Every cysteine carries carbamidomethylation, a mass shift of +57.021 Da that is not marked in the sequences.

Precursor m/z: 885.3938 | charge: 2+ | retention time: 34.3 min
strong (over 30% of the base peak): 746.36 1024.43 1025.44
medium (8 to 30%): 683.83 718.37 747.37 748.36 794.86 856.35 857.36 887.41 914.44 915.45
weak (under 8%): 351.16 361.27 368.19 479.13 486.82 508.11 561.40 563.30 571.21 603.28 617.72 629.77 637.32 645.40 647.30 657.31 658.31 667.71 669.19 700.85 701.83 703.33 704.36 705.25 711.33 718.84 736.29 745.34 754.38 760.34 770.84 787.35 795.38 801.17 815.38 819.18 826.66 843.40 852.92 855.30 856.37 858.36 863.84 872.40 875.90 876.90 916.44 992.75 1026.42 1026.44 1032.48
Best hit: KCEASAVPAPDFEWY
Assignment confidence: 99%
Not ruled out: none found
PTMs: only the fixed ones | Molecular formula: C81H112N18O25S | Calculated monoisotopic mass: 1768.7767 Da | Explained intensity: 52% | Cleavages seen: 6 of 14 | Protein: Limbic system-associated membrane protein (LSAMP, Q13449) | Location: 238-252 | Species: Homo sapiens | Order not fixed by the main ion series: K1-A6, P10-E13
Peak identities:
368.19 y2
647.30 b6
718.37 a7
746.36 b7
747.37 b7 13C
794.86 b14++
815.38 a8
843.40 b8
856.35 y6
914.44 b9
915.45 b9 13C
1024.43 y8
1025.44 y8 13C

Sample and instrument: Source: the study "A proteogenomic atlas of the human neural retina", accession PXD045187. The sample was taken from Homo sapiens. Sample details: material: neural retina; clinical group: healthy (no visual impairment). Protein cleavage by chymotrypsin. Source instrument: timsTOF Pro 2. Fragment m/z values are accurate only to about 0.5.